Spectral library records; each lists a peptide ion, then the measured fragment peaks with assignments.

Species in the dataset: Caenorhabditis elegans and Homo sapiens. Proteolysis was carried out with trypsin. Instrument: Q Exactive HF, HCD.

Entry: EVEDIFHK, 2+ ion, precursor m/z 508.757
72.081/21% (Imm-V)
74.061/7%
84.045/12% (Imm-E-H2O)
84.081/17% (Imm-K-NH3)
86.097/100% (Imm-L/I)
101.071/8%
102.056/34% (a1)
110.072/40% (Imm-H)
120.081/15% (Imm-F)
129.102/20% (y1-H2O)
130.087/16% (y1-NH3)
136.076/12%
147.113/27% (y1)
157.133/9%
173.129/6%
175.119/6%
183.113/61%
199.181/34%
201.124/56% (a2)
211.108/16% (b2-H2O)
227.175/19%
229.118/8% (b2)
234.145/14%
237.135/11%
244.092/6%
245.076/11% (int ED)
266.162/11% (y2-H2O)
284.172/25% (y2)
285.135/13% (int FH)
336.206/7%
385.695/15% (y6-H2O++)
431.241/14% (y3)
544.322/8% (y4)
548.267/13%
614.290/6%
642.293/5%
659.347/10% (y5)
718.374/7%
770.377/6% (y6-H2O)
788.402/12% (y6)
Chance of being right: 99%

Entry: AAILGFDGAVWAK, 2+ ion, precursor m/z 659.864
101.071/4%
110.072/5%
115.087/5% (a2)
120.081/100% (Imm-F)
129.102/12% (y1-H2O)
130.087/8% (y1-NH3)
136.076/10%
143.082/11% (b2)
147.113/19% (y1)
159.092/6% (Imm-W)
165.102/41%
169.097/4%
169.134/5%
171.149/6%
197.129/4%
199.144/7%
199.180/13%
201.124/4% (y2-NH3)
211.144/14%
218.150/9% (y2)
242.081/6%
242.150/4%
244.093/4% (int DGA)
256.166/39% (b3)
259.108/9%
260.197/6%
276.134/19%
313.188/6%
343.162/5% (int DGAV)
404.229/31% (y3)
423.260/7%
448.184/4%
503.299/7% (y4)
547.250/4%
631.360/11% (y6)
746.388/7% (y7)
893.441/5%
950.475/26% (y9)
1042.560/8%
1063.554/10% (y10)
Chance of being right: 99%